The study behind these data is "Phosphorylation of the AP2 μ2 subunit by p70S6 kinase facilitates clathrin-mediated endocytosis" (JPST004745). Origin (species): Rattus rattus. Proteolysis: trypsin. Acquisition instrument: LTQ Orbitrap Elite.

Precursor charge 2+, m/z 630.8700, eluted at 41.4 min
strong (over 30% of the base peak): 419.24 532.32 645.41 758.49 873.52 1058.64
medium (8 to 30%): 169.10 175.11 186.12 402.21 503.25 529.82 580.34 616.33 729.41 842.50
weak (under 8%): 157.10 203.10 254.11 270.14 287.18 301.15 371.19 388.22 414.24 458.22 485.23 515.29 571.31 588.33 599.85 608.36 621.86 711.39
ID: TTK[Carbamidomethyl]DIILPFR
ID confidence: fairly high, 90%
Competing matches: none found
Modified residues: carbamidomethylation on K3 | Formula: C58H97N15O16 | Calculated mass: 1259.7238 Da | Precursor error: +1.3 ppm | Cleavages seen: 7 of 9 | Protein: AP-2 complex subunit mu (Ap2m1, P84092)
Fragment matches:
- y7+, 873.52
- y5+, 645.41
- y3+, 419.24
- y6+, 758.49
- y4+, 532.32
- y8+, 1058.64
- b4+, 503.25
- y8++, 529.82
- b5+, 616.33
- b6+, 729.41
- b7+, 842.50
- y3-NH3+, 402.21
- y9++, 580.34
- b2+, 203.10
- p-H2O++, 621.86
- int(K[Carbamidomethyl]D), 301.15
- a5+, 588.33
- b3-NH3+, 371.19
- b4-H2O+, 485.23
- b3+, 388.22
- int(K[Carbamidomethyl]DI), 414.24